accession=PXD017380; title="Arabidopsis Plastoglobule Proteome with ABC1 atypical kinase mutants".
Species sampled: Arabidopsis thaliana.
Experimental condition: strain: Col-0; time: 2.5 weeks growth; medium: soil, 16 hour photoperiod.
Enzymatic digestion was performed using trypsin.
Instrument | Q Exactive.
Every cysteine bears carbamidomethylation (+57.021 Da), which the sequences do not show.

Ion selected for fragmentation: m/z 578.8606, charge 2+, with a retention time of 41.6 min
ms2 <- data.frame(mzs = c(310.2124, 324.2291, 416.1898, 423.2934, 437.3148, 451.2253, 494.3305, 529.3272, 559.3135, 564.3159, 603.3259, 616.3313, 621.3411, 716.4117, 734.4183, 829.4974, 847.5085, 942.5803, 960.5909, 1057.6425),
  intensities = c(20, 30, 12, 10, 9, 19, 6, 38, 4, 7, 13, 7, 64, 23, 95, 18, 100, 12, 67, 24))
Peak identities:
451.2253  y4
564.3159  y5
621.3411  y6
734.4183  y7
847.5085  y8
960.5909  y9
1057.6425  y10
529.3272  y10(2+)
310.2124  b3
423.2934  b4
324.2291  int(PLI)
437.3148  int(PLIL)
Leading candidate: VPLILGIW[Trp->Kynurenin]GGK
Reliability: 85%
Other possibilities: none in contention
Modifications: oxidation to kynurenine on W8; Chemical formula: C56H93N13O13; Theoretical neutral mass: 1155.7016 Da; Precursor mass error: +4.4 ppm; Explained intensity: 84%; Bonds covered: 7 of 10; Precursor neutral mass: 1155.707 Da